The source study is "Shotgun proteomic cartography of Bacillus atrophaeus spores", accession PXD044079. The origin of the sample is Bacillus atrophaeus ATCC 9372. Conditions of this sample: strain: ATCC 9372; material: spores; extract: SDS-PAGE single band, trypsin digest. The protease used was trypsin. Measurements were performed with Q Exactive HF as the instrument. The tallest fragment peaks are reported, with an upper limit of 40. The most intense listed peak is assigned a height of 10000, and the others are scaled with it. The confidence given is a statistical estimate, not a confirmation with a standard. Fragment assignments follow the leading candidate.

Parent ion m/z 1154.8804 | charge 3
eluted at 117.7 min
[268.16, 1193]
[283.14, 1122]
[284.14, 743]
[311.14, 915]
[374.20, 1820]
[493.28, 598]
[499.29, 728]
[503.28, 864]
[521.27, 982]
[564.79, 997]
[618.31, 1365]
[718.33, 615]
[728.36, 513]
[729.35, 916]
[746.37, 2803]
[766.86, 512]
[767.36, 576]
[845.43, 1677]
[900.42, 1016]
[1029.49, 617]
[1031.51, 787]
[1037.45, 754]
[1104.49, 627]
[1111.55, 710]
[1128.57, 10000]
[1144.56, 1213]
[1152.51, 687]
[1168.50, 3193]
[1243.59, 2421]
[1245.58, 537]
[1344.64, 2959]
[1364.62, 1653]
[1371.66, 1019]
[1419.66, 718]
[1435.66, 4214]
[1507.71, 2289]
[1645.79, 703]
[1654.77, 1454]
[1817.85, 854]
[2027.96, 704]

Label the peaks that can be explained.
y4 (503.28); y5 (618.31); y6 (746.37); y7 (845.43); y8 (1031.51); y9 (1128.57); y9^2+ (564.79); y10 (1243.59); y11 (1344.64); y12 (1507.71); y13 (1654.77); y16 (2027.96); b5 (499.29); b9 (1037.45); b10 (1168.50); b12 (1364.62); b13 (1435.66); b13^2+ (718.33); b14^2+ (766.86); b15 (1645.79); y6-H2O (728.36); y6-NH3 (729.35); y9-NH3 (1111.55); y14-H2O^2+ (900.42); b10-CH4SO (1104.49); b13-CH4SO (1371.66); int PVA (268.16); int YF-CO (283.14); int PW (284.14); int YF (311.14); int PIYF (521.27); b14^2+ 13C (767.36)

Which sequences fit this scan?
KAEGIFM[+15.9949]DEMPVAPIYFYTDPWVQDENLK, fairly high, 95%

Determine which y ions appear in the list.
y4, y5, y6, y7, y8, y9, y10, y11, y12, y13 and y16.

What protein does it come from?
Oligopeptide ABC transporter (Binding lipoprotein) (BATR1942_03350, A0ABM5LUU7), residues 499 to 527.

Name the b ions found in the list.
b5, b9, b10, b12, b13, b14 and b15.